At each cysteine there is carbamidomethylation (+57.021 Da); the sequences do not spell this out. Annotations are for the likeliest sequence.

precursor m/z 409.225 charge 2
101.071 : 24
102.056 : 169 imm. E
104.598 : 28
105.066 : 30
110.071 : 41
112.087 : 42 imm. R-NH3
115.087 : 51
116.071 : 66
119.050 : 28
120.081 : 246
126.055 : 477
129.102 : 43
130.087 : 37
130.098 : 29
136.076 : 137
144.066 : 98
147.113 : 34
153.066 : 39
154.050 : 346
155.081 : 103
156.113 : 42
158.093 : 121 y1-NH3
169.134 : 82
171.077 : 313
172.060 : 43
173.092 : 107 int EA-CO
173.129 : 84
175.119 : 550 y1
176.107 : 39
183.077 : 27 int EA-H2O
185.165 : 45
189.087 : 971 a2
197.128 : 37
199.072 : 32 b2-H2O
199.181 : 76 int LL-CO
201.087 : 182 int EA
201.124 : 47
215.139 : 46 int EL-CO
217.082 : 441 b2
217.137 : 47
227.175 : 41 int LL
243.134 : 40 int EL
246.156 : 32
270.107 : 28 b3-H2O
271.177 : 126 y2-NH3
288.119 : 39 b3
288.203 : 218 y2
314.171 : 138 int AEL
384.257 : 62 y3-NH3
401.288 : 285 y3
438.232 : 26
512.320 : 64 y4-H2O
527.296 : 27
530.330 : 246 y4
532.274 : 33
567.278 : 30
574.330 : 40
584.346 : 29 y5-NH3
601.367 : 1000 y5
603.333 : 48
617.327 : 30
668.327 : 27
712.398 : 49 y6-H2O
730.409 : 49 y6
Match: SEAELLR (prob. 0.99)
Modifications: none | Calculated mass: 816.4341 Da | Share of listed intensity explained: 64% | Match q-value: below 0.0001 | Protein match: Indole-3-glycerol phosphate synthase (trpC, Q7WEK6) | Location: 24-30 | Protein's organism: Bordetella bronchiseptica | Neutral mass: 816.435 Da

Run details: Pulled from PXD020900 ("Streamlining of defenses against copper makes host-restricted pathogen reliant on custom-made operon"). Organism of origin: Bordetella bronchiseptica. Sample conditions: material: cells; medium: Stainer-Scholte medium. Proteins were digested with trypsin. Tandem mass spectra were obtained on Q Exactive.